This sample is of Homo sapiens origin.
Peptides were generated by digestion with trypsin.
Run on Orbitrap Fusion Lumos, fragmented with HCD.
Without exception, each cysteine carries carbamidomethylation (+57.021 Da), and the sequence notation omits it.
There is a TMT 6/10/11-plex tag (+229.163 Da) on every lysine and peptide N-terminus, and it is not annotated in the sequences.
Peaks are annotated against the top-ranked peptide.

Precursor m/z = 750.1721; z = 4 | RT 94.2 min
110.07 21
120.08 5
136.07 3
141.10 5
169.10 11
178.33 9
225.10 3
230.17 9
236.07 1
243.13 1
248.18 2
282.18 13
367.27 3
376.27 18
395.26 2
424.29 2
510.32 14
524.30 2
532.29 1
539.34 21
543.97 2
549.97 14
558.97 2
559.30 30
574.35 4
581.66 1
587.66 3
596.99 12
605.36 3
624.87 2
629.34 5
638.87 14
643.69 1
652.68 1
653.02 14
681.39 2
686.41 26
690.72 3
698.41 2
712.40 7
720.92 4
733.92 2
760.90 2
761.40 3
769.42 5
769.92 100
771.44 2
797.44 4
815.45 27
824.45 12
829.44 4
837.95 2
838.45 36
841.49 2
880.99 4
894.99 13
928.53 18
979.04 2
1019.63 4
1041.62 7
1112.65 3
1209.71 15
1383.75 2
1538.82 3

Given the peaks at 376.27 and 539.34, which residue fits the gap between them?
The match is tyrosine (Y): gap 163.07, residue mass 163.06.

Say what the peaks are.
110.07: imm(H), 120.08: imm(F), 136.07: imm(Y), 141.10: internal PA-28, 169.10: internal PA, 230.17: whole tag, 243.13: internal LE, 282.18: internal LPA, 376.27: y1, 395.26: internal LPAL, 424.29: b3(2+), 510.32: b5(2+), 524.30: internal PALLE, 539.34: y2, 559.30: b10(3+), 574.35: b6(2+), 596.99: b11(3+), 605.36: y8(2+), 629.34: b12(3+), 638.87: b7(2+), 653.02: b13(3+), 686.41: y3, 690.72: b14(3+), 712.40: b8(2+), 761.40: b9-17(2+), 769.92: b9(2+), 797.44: y4-18, 815.45: y4, 829.44: b10-18(2+), 838.45: b10(2+), 894.99: b11(2+), 928.53: y5, 979.04: b13(2+), 1019.63: b5, 1041.62: y6, 1112.65: y7, 1209.71: y8, 1538.82: b9

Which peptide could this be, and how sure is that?
1. FKIGDQEFDHLPALLEFYK (prob. 99%)